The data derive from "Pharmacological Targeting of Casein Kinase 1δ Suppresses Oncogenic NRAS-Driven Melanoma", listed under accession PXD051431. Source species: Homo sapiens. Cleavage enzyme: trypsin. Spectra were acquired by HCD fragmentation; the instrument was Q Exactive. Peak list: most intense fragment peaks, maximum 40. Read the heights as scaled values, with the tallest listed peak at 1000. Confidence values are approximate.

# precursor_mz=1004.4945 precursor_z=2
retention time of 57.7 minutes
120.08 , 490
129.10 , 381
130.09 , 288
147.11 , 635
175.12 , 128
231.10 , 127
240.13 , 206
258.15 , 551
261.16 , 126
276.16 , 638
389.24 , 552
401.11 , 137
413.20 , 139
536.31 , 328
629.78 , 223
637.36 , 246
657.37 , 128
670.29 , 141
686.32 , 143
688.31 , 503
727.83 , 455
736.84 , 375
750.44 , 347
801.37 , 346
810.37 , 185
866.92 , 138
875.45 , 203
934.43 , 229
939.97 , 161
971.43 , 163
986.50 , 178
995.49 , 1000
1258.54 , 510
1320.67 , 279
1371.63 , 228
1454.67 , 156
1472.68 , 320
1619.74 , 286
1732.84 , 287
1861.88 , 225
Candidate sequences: {"EEC[Carbamidomethyl]LRPGEATDLTFLEK": "99%"}
Modified residues: carbamidomethylation on C3; Elemental formula: C86H138N22O31S; Precursor mass error: +6.2 ppm; Matched intensity: 91%; Cleavages seen: 10 of 16; Protein's organism: Homo sapiens; Precursor neutral mass: 2006.974 Da; Residues whose order the peaks leave open: C3-R5, P6-E8, A9-D11
Peak identities: 120.08 F immonium, 129.10 y1-H2O, 130.09 y1-NH3, 147.11 y1, 231.10 a2, 258.15 y2-H2O, 261.16 int FL, 276.16 y2, 389.24 y3, 401.11 b3-H2O, 536.31 y4, 629.78 b11 2+, 637.36 y5, 686.32 b12 2+, 688.31 b5, 727.83 b13-H2O 2+, 736.84 b13 2+, 750.44 y6, 801.37 b14-H2O 2+, 810.37 b14 2+, 866.92 b15 2+, 875.45 y15 2+, 939.97 y16 2+, 971.43 b8, 995.49 prec-H2O 2+, 1258.54 b11, 1320.67 y12, 1371.63 b12, 1454.67 b13-H2O, 1472.68 b13, 1619.74 b14, 1732.84 b15, 1861.88 b16